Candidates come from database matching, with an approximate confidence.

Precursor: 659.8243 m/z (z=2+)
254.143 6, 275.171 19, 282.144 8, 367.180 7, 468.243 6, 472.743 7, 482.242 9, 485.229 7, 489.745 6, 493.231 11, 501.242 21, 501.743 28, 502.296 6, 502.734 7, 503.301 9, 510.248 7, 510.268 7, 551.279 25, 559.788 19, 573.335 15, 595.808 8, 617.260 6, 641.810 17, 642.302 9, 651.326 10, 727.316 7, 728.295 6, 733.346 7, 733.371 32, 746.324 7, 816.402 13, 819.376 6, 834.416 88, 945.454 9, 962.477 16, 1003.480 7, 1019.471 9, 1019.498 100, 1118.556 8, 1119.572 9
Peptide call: EAVGQTC[Carbamidomethyl]ANIQK
Match confidence: 99%
PTMs: carbamidomethylation on C7
Elemental formula: C53H91N17O20S
Calculated mass: 1317.6347 Da
Explained intensity: 74%
Residues whose order the peaks leave open: E1-A2, N9-I10, Q11-K12
Explained peaks: {"275.171": "y2", "502.296": "y4", "573.335": "y5", "733.371": "y6", "367.180": "y6^2", "834.416": "y7", "962.477": "y8", "1019.498": "y9", "510.248": "y9^2", "1118.556": "y10", "559.788": "y10^2", "485.229": "b5", "746.324": "b7", "816.402": "y7-H2O", "945.454": "y8-NH3", "472.743": "y8-H2O^2", "501.242": "y9-H2O^2", "501.743": "y9-NH3^2", "551.279": "y10-NH3^2", "282.144": "b3-H2O", "728.295": "b7-H2O"}

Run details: The biological source of the sample is Candidatus Lokiarchaeum ossiferum. Experimental condition: material: formaldehyde-crosslinked cell lysate; treatment: IgG beads (control); extract: immunoprecipitation, on-bead digest. The enzyme used for digestion was trypsin. Data acquired on timsTOF HT.